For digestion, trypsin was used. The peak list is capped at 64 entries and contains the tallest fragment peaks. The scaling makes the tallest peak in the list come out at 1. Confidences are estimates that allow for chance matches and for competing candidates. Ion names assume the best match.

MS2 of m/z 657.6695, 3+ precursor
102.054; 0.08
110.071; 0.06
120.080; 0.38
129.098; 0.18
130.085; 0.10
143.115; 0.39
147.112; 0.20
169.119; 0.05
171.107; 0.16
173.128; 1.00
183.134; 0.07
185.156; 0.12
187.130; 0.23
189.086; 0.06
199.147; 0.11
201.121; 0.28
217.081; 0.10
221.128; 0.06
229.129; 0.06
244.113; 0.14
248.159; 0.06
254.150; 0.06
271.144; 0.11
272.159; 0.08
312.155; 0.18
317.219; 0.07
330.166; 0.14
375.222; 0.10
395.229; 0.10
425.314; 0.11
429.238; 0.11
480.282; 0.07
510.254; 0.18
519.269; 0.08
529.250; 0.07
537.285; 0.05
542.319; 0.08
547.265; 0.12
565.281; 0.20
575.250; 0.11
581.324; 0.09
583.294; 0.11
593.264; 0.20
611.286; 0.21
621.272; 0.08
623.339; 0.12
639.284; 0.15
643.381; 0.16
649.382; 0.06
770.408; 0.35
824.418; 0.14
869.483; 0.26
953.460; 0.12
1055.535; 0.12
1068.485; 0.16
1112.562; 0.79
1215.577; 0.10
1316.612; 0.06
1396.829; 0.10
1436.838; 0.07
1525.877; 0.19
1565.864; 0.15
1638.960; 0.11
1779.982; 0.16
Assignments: y1 +K at 147.112; y3 +GI at 317.219; y4 +Y at 480.282; y5 +T at 581.324; y7 +NE at 824.418; y8 +E at 953.460; y9 +D at 1068.485; y11 +TF at 1316.612; b2 +DT at 217.081; b3 +L at 330.166; b4 +V at 429.238; b5 +L at 542.319; y1-NH3 at 130.085; b3-H2O at 312.155; a2 at 189.086; Imm-E at 102.054; Imm-F at 120.080
Proposed sequence: DTLVLLTFDENETYGIK
P(correct): 99%
PTMs: none
Precursor error: -0.9 ppm
Share of listed intensity explained: 21%
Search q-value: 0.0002
Precursor neutral mass: 1969.987 Da
Order taken from the database: D1-T2, T7-F8, N11-E12, G15-I16